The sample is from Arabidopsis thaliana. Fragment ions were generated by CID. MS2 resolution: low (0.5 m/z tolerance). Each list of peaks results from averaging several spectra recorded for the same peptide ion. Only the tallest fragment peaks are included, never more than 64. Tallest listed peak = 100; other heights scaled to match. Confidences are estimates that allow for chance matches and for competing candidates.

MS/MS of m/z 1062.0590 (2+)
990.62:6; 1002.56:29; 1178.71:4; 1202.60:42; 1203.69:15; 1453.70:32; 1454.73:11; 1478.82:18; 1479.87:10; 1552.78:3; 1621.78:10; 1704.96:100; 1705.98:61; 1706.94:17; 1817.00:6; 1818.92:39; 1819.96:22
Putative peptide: (+304.21)-NPEYISLGC(+57.02)DSVPVLR [very likely]
Modifications: an iTRAQ 8-plex tag on the N-terminus and carbamidomethylation on C9
Explained intensity: 94%
Bond coverage: 6 of 15
From protein: Beta-amylase 3, chloroplastic (BAM3, O23553)
Residues: 205-220
Species: Arabidopsis thaliana
What each peak is:
b6-H2O: 990.62
y9: 1002.56
b8: 1178.71
y11: 1202.60
y11 13C: 1203.69
b10: 1453.70
b10 13C: 1454.73
y13: 1478.82
y13 13C: 1479.87
b12-H2O: 1621.78
y15: 1704.96
y15 13C: 1705.98
b14-NH3: 1818.92
b14-NH3 13C: 1819.96